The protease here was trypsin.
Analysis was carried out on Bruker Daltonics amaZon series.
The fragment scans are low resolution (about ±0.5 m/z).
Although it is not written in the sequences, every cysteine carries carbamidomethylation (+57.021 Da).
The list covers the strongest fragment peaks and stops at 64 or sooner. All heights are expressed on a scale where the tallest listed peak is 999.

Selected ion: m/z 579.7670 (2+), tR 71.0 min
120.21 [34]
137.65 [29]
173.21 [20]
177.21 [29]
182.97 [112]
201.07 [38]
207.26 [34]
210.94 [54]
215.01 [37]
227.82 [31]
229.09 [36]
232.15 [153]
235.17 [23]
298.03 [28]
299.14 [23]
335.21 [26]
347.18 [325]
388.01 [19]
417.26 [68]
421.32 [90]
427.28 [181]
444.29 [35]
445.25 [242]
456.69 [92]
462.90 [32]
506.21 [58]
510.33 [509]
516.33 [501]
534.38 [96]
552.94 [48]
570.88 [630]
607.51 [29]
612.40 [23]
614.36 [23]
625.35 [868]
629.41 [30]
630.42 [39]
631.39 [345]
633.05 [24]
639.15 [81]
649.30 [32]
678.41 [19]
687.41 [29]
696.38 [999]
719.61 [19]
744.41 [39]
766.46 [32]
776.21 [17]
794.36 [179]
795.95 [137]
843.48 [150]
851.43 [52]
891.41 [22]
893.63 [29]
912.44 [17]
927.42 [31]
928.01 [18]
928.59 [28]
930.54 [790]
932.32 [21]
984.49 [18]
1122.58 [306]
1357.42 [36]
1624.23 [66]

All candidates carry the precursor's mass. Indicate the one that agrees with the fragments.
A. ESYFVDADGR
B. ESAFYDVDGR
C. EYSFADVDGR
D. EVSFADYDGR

Candidate D. Ion types: b and y; matched: 4 for A, 4 for B, 4 for C and 13 for D.

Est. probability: 0.99
Assigned peaks: imm. F at 120.21, a_2 at 201.07, b_2 at 229.09, y_2 at 232.15, y_3 at 347.18, b_4-H2O at 445.25, y_8-H2O 2+ at 456.69, y_4 at 510.33, b_5-H2O at 516.33, b_5 at 534.38, prec-H2O 2+ at 570.88, y_5 at 625.35, b_6-H2O at 631.39, b_6 at 649.30, y_6-H2O at 678.41, y_6 at 696.38, b_7-H2O at 794.36, y_7 at 843.48, y_8-H2O at 912.44, b_8 at 927.42, y_8 at 930.54, b_9 at 984.49